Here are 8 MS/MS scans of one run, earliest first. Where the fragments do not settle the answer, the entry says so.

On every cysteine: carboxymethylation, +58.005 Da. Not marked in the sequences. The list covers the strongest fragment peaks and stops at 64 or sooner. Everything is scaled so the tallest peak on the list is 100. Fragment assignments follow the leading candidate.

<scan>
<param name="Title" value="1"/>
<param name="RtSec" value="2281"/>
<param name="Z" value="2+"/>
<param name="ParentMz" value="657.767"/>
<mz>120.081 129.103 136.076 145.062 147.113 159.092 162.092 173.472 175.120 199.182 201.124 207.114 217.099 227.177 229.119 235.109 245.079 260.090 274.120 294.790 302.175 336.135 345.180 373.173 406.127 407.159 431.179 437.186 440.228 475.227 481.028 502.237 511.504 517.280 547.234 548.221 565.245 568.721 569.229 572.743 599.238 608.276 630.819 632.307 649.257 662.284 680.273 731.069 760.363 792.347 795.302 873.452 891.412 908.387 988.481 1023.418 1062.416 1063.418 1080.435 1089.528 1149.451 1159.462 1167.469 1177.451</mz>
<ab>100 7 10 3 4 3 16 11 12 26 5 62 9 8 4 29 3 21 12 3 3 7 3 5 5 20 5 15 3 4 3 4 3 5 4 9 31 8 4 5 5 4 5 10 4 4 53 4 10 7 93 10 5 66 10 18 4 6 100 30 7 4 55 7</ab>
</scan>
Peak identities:
175.120 y1 +R
336.135 y2 +C
437.186 y3 +T
565.245 y4 +Q
680.273 y5 +D
795.302 y6 +D
908.387 y7 +L
1023.418 y8 +D
1080.435 y9 +G
1167.469 y10 +S
235.109 b2 +FS
407.159 b4 +GD
547.234 y4-H2O
548.221 y4-NH3
1062.416 y9-H2O
1063.418 y9-NH3
1149.451 y10-H2O
217.099 b2-H2O
274.120 b3-H2O
502.237 b5-H2O
207.114 a2
649.257 precursor-NH3^2
145.062 internal SG
201.124 internal DL-CO
229.119 internal DL
260.090 internal SGD
373.173 internal SGDL
120.081 immonium F
Possible identities:
#1 FSGDLDDQTCR	99%
Intensity explained: 75%; Cleavages seen: 10 of 10; From protein: Lupus La protein homolog (Ssb, P32067); Neutral mass: 1313.519 Da; Residues whose order the peaks leave open: none
Another precursor seems to contribute: LITDLQDQNQK, charge 2, m/z 658.35; its peaks: y1 147.113, b2 227.177, y4 517.280, y5 632.307, y6 760.363, y7 873.452, y8 988.481, y9 1089.528

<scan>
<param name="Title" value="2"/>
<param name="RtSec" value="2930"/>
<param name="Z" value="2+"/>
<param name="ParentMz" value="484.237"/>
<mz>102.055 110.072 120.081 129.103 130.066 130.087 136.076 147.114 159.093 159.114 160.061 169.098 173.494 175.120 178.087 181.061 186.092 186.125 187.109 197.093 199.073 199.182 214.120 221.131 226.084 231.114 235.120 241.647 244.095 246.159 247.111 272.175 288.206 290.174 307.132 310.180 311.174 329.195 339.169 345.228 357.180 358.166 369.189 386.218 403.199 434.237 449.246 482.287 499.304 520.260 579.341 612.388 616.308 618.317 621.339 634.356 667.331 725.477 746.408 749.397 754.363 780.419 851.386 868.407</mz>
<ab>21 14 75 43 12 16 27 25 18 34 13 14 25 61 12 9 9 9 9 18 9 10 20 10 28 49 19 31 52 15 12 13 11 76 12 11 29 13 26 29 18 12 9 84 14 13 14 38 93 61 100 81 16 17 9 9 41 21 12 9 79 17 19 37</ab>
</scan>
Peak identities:
175.120 y1 +R
288.206 y2 +L
520.260 y4 +AC
667.331 y5 +F
754.363 y6 +S
868.407 y7 +N
214.120 b2 +VN
851.386 y7-NH3
197.093 b2-NH3
186.125 a2
120.081 immonium F
Possible identities:
#1 VNSFACLR	99%
Intensity explained: 24%; Cleavages seen: 6 of 7; From protein: Monofunctional C1-tetrahydrofolate synthase, mitochondrial (Mthfd1l, Q3V3R1); Neutral mass: 966.459 Da; Residues whose order the peaks leave open: A5-C6

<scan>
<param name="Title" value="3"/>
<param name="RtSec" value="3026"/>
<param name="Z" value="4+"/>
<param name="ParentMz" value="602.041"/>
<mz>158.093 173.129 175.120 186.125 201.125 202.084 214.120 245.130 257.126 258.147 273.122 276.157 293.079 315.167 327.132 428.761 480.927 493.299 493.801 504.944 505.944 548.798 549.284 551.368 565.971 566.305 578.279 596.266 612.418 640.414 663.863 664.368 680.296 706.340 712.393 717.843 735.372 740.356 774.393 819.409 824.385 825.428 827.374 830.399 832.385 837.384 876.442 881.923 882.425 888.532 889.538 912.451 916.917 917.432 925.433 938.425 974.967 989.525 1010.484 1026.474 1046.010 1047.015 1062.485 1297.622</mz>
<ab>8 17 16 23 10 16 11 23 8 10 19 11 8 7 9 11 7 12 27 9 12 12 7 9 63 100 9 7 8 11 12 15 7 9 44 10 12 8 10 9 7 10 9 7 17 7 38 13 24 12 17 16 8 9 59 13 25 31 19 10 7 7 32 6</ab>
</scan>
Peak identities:
276.157 y2 +EK
680.296 y5 +CKD
827.374 y6 +F
1026.474 y8 +AQ
1297.622 y11 +SAL
717.843 y12^2 +H
832.385 y14^2 +ND
881.923 y15^2 +V
925.433 y16^2 +S
974.967 y17^2 +V
1010.484 y18^2 +A
1046.010 y19^2 +A
201.125 b2 +IS
315.167 b3 +N
258.147 y2-H2O
916.917 y16-NH3^2
173.129 a2
257.126 internal NAA
273.122 internal SNA
882.425 y15^2 M+1
Possible identities:
#1 ISNAAVSVNDHSALAQFCKDEK	99%
Intensity explained: 29%; Cleavages seen: 13 of 21; From protein: Trifunctional purine biosynthetic protein adenosine-3 (Gart, Q64737); Neutral mass: 2404.135 Da; Residues whose order the peaks leave open: I1-S2, N9-D10, S12-L14, A15-Q16, C18-D20, E21-K22
Another precursor seems to contribute: NVIGLQMGTNR, charge 2, m/z 601.82; its peaks: y1 175.120, b2 214.120, y5 578.279, y6 706.340, y8 876.442, y9 989.525

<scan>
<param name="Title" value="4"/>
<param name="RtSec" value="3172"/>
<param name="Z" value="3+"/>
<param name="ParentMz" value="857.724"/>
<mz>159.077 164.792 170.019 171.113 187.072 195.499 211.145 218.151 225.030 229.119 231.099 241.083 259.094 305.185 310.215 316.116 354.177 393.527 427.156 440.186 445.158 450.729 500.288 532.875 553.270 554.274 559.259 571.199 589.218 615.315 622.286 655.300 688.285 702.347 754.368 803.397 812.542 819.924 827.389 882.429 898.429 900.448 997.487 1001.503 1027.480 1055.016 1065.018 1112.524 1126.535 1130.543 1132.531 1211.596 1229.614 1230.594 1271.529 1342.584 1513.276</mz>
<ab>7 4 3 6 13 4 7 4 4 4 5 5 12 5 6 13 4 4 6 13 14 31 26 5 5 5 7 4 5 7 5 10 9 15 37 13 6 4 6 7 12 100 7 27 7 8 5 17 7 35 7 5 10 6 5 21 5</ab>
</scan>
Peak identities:
218.151 y2 +AK
500.288 y5 +GPQ
615.315 y6 +D
702.347 y7 +S
803.397 y8 +T
900.448 y9 +P
450.729 y9^2
1001.503 y10 +T
1130.543 y11 +E
1229.614 y12 +V
187.072 b2 +GE
316.116 b3 +E
445.158 b4 +E
655.300 b6 +PL
754.368 b7 +V
898.429 b9 +GS
1027.480 b10 +E
1271.529 b12 +DE
1342.584 b13 +A
882.429 y9-H2O
1112.524 y11-H2O
1211.596 y12-H2O
1055.016 y21-H2O^2
427.156 b4-H2O
159.077 a2
171.113 internal AV
211.145 internal PL
229.119 internal VE
231.099 internal ET
241.083 internal EE-H2O
259.094 internal EE
310.215 internal PLV
Possible identities:
#1 GEEEPLVGSEDEAVETPTSDGPQAK	99%
Intensity explained: 78%; Cleavages seen: 17 of 24; From protein: Leukosialin (Spn, P15702); Neutral mass: 2570.150 Da; Residues whose order the peaks leave open: G1-E2, P5-L6, G8-S9, D11-E12, G21-Q23, A24-K25

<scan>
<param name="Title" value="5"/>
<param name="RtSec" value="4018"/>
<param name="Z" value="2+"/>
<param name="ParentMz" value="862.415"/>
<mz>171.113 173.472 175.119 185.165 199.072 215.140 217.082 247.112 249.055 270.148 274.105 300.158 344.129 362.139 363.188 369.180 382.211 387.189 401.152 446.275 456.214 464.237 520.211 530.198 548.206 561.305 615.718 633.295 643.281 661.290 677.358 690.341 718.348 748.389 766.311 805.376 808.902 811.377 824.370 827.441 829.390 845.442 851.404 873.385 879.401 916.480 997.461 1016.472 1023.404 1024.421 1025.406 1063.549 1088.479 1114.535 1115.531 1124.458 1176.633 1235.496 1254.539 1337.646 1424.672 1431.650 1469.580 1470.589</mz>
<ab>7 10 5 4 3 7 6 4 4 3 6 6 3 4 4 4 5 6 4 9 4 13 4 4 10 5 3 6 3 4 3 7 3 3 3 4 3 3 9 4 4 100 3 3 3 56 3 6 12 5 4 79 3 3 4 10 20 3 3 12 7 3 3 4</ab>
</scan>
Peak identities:
363.188 y3 +SEK
464.237 y4 +T
677.358 y6 +NV
748.389 y7 +A
845.442 y8 +P
916.480 y9 +A
1063.549 y10 +F
1176.633 y11 +I
1337.646 y12 +C
1424.672 y13 +S
171.113 b2 +LG
300.158 b3 +E
387.189 b4 +S
548.206 b5 +C
661.290 b6 +I
879.401 b8 +FA
827.441 y8-H2O
369.180 b4-H2O
530.198 b5-H2O
643.281 b6-H2O
1431.650 b14-NH3
520.211 a5
633.295 a6
851.404 a8
199.072 internal ES-H2O
217.082 internal ES
249.055 internal SC
274.105 internal GES
344.129 internal SCI-H2O
362.139 internal SCI
382.211 internal PANV
Possible identities:
#1 LGESCIFAPANVTSEK	99%
Intensity explained: 71%; Cleavages seen: 11 of 15; From protein: 3-hydroxyacyl-CoA dehydrogenase type-2 (Hsd17b10, O08756); Neutral mass: 1722.815 Da; Residues whose order the peaks leave open: L1-G2, N11-V12, S14-K16

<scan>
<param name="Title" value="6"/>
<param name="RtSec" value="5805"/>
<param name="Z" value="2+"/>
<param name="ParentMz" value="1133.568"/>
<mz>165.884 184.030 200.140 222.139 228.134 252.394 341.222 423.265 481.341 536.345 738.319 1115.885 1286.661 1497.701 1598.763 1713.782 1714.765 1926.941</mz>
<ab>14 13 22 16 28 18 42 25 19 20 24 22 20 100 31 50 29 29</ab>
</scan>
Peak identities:
738.319 y6
1497.701 y13
1598.763 y14 +T
1713.782 y15 +D
228.134 b2 +QV
341.222 b3 +I
423.265 b4-NH3
536.345 b5-NH3
200.140 a2
Possible identities:
#1 QVIVIDTPDLFSSLSCSEVR	90%
Intensity explained: 65%; Cleavages seen: 6 of 19; From protein: GTPase IMAP family member 8 (Gimap8, Q75N62); Neutral mass: 2265.121 Da; Residues whose order the peaks leave open: Q1-V2, V4-I5, P8-L14, S15-R20

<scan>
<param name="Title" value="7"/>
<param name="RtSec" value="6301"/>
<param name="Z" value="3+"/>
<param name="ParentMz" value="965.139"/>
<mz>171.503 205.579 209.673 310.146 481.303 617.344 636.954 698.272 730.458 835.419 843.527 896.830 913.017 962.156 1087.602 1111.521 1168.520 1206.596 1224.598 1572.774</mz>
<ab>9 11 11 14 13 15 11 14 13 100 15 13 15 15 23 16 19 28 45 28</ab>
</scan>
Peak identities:
843.527 y7
1087.602 y9 +DE
1572.774 y14
835.419 y15^2 +P
1111.521 b10
1224.598 b11 +L
1206.596 b11-H2O
Possible identities:
#1 EAGLDITHICLPPDSGEDEIIDEILK	60%
Neutral mass: 2892.395 Da

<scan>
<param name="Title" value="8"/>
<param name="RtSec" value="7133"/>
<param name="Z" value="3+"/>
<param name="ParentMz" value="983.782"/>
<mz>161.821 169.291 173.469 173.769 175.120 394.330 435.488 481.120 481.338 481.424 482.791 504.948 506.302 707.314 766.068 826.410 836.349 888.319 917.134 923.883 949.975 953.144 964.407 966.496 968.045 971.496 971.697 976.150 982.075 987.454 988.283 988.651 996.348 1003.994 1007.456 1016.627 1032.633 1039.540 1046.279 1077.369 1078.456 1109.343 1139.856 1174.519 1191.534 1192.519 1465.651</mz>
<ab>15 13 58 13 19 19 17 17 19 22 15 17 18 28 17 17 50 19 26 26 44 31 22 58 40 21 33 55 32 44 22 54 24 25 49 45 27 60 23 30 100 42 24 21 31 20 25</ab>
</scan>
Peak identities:
175.120 y1 +R
707.314 y5
836.349 y6 +E
964.407 y7 +Q
1078.456 y8 +N
1191.534 y9 +I
1465.651 y11 +CL
826.410 b8
1174.519 y9-NH3
Possible identities:
#1 ATVDPNDILSELSECLINQECEEIR	90%
Intensity explained: 22%; Cleavages seen: 8 of 24; From protein: Antiviral innate immune response receptor RIG-I (Rigi, Q6Q899); Neutral mass: 2948.324 Da; Residues whose order the peaks leave open: A1-I8, L9-E14, C15-L16, C21-I24

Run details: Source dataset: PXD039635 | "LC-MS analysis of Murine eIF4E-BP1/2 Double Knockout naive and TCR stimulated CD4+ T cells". Source species: Mus musculus. Sorted naive CD4+ T cells lysed in RIPA, run into a stacking gel band, reduced, alkylated, trypsin digested; nanoLC (C18, 3 h gradient) on Orbitrap Fusion, HCD. Experimental condition: material: CD4+ T cells. Digestion enzyme: trypsin. Recorded on Orbitrap Fusion.